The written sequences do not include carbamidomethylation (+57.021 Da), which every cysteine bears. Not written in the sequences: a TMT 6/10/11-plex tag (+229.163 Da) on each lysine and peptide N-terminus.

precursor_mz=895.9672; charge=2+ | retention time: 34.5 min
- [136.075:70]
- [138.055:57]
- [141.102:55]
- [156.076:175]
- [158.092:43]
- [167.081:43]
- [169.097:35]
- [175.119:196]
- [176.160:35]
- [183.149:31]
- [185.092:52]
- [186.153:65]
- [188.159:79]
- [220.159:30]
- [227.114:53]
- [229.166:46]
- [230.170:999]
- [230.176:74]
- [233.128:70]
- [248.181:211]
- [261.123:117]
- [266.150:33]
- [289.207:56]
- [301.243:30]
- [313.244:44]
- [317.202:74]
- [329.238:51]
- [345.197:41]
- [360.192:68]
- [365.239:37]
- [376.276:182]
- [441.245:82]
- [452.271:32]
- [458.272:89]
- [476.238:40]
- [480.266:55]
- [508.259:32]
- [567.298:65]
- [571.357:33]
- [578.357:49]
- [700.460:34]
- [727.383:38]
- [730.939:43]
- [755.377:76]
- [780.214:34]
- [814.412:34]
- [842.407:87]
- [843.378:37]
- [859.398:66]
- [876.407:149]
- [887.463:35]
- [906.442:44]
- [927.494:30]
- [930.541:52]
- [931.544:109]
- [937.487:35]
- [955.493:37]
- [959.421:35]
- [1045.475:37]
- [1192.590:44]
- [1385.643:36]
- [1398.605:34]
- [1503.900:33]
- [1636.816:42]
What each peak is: immonium Y at 136.075; intact tag at 230.170; a1 at 289.207; b1 at 317.202; y1 at 376.276; a2 at 452.271; b2 at 480.266; b3 at 567.298; y3 at 578.357; a5 at 727.383; b5 at 755.377; a6 at 814.412; b6 at 842.407; a7 at 927.494; b7-H2O at 937.487; b7 at 955.493
Rank 1: SYSSTSIEEAMK
Certainty: 99%
Runners-up: none
Molecular formula: C71[13C]8H129N15[15N]2O27S; Mass error: +1.4 ppm; Matched intensity: 40%; Protein match: Similar to RalBP1 associated Eps domain containing protein 2 (RalBP1-interacting protein 2) (Predicted) (Reps2, A6K2P2); Residues: 450-461; Protein's organism: Rattus norvegicus; Residues whose order the peaks leave open: S4-T5, A10-M11

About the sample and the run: Biological source: Rattus norvegicus. Conditions of this sample: material: whole brain. The protease here was trypsin. Acquisition details: instrument Orbitrap Fusion, fragmentation HCD.